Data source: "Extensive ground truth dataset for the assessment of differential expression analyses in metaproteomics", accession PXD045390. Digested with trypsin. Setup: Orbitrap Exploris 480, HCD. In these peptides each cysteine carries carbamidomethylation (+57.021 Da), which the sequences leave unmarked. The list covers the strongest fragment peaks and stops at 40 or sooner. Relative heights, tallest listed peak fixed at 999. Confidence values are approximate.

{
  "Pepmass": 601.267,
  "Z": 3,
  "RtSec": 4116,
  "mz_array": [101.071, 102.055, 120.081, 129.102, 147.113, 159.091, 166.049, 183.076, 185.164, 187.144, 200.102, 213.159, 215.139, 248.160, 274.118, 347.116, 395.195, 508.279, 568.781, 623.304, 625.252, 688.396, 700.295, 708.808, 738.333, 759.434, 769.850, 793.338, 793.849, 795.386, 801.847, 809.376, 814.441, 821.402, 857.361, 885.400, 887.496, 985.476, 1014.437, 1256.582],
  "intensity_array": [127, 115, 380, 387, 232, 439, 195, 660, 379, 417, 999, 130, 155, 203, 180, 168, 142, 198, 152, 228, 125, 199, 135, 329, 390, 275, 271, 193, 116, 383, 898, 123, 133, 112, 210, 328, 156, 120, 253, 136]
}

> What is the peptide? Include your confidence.
AQWCNKEFDDLM[Oxidation]TK
Confidence in the match: confident

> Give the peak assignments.
b_2+: 200.102
y_12++: 801.847
b_2-NH3+: 183.076
imm. W: 159.091
y_6+: 738.333
y_1-H2O+: 129.102
imm. F: 120.081
y_11++: 708.808
y_7+: 885.400
y_12-CH4SO++: 769.850
y_8+: 1014.437
y_1+: 147.113
y_5+: 623.304
y_13-NH3++: 857.361
y_2+: 248.160
y_4+: 508.279
y_12-NH3++: 793.338
internal WC: 347.116
y_3+: 395.195
y_10+: 1256.582
y_11-NH3++: 700.295
imm. Q: 101.071
imm. E: 102.055
y_7-CH4SO+: 821.402

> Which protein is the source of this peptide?
Dipeptide binding component of ABC transporter (dppA, Q1ML81, Rhizobium johnstonii), residues 455 to 468 (shared; other genes: 8).

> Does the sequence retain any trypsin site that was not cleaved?
Yes, 1: after K6.